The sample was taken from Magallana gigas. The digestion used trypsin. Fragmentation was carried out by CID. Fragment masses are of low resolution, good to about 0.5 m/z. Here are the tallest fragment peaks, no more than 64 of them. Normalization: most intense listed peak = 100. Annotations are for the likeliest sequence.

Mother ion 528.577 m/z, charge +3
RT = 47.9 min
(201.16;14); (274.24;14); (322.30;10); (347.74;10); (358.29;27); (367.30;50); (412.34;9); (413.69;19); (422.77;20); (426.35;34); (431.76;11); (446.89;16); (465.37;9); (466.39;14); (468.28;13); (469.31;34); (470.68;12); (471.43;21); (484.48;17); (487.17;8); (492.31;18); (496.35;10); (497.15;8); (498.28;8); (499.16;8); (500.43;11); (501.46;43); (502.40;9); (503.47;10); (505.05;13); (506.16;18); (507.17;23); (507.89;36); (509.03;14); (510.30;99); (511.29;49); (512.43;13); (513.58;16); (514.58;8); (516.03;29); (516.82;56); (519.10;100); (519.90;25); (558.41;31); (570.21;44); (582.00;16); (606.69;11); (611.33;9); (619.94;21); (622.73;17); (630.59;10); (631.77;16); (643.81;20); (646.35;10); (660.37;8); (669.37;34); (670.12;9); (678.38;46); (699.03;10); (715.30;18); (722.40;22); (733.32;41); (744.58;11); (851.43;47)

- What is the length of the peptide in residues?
  13 amino acid residues.

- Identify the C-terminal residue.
  R, that is, arginine.

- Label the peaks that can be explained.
  322.30  y2 +M(+15.99)R
469.31  y3 +M(+15.99)
570.21  y4 +T
733.32  y5 +Y
367.30  y5++
431.76  y6++ +E
516.82  y8++ +GL
678.38  y11++ +VHS
722.40  b7
851.43  b8 +E
426.35  b8++
507.89  b9++ +Y
558.41  b10++ +T
631.77  b11++ +M(+15.99)
715.30  y5-H2O
201.16  a2

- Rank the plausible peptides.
  DIVHSGLEYTM(+15.99)M(+15.99)R (confidence 0.99)

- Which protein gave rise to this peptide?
  glutamate dehydrogenase [NAD(P)(+)] (CGI_10017227, K1QRQ2), residues 488 to 500 (not unique: other genes encoding it, 6).

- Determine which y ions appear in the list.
  y2, y3, y4, y5, y6, y8 and y11.

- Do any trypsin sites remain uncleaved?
  Count: 0.

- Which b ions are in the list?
  b7, b8, b9, b10 and b11.